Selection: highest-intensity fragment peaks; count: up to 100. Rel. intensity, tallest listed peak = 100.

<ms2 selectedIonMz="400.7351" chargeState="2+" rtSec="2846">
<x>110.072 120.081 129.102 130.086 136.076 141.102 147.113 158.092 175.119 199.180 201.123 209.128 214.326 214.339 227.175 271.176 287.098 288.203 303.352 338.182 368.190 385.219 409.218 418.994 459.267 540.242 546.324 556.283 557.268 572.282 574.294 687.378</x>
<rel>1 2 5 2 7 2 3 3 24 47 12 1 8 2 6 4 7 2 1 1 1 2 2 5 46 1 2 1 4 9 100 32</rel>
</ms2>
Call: IIDGNLR
Reliability: 0.99
Modified residues: none; Formula: C34H61N11O11; Calculated mass: 799.4552 Da; Precursor mass error: +0.6 ppm; Intensity explained: 80%; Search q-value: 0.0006; Protein match: Pyruvate synthase subunit PorC (NAMH_0240, B9L7Q6); Location: 169-175; Measured neutral mass: 799.456 Da; Order not shown by the fragments: G4-N5
Peaks accounted for:
  574.294 y5
  199.180 a2
  459.267 y4
  687.378 y6
  175.119 y1
  287.098 internal-DGN
  227.175 b2
  557.268 y5-NH3
  271.176 y2-NH3
  158.092 y1-NH3
  288.203 y2
  385.219 y3-NH3
  556.283 y5-H2O

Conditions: The sample comes from Nautilia sp. PV-1. Protein digestion was performed with trypsin. For these measurements the instrument was Q Exactive HF.